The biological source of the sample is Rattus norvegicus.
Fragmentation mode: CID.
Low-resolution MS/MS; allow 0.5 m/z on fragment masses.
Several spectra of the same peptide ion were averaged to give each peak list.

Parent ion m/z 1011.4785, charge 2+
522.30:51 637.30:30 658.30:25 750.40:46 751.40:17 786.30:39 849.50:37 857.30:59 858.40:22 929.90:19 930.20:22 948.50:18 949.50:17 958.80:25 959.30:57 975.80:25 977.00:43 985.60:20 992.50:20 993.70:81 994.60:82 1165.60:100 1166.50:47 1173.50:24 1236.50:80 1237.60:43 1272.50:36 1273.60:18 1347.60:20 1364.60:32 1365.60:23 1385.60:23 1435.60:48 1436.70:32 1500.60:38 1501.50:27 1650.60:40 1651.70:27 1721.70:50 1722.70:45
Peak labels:
m/z 522.30: y4
m/z 637.30: y5 +D
m/z 750.40: y6 +L
m/z 849.50: y7 +V
m/z 948.50: y8 +V
m/z 1165.60: y10 +GC[+57.0215]
m/z 1236.50: y11 +A
m/z 1364.60: y12 +Q
m/z 1435.60: y13 +A
m/z 1650.60: y16 +GSA
m/z 1721.70: y17 +A
m/z 930.20: y18++ +H
m/z 658.30: b7
m/z 786.30: b8 +Q
m/z 857.30: b9 +A
m/z 1173.50: b12 +GC[+57.0215]V
m/z 1272.50: b13 +V
m/z 1385.60: b14 +L
m/z 1500.60: b15 +D
m/z 1347.60: y12-NH3
m/z 751.40: y6 isotope
m/z 858.40: b9 isotope
m/z 1166.50: y10 isotope
m/z 1237.60: y11 isotope
m/z 1273.60: b13 isotope
m/z 1365.60: y12 isotope
m/z 1436.70: y13 isotope
m/z 1501.50: b15 isotope
m/z 1651.70: y16 isotope
m/z 1722.70: y17 isotope
Sequence: YHAGSAAQAGC[+57.0215]VVLDEAFR
How sure: 99%
Other contenders: none
Modifications: carbamidomethylation on C11; Chemical formula: C87H132N26O28S; Theoretical neutral mass: 2020.9425 Da; Share of listed intensity explained: 74%; Organism: Rattus norvegicus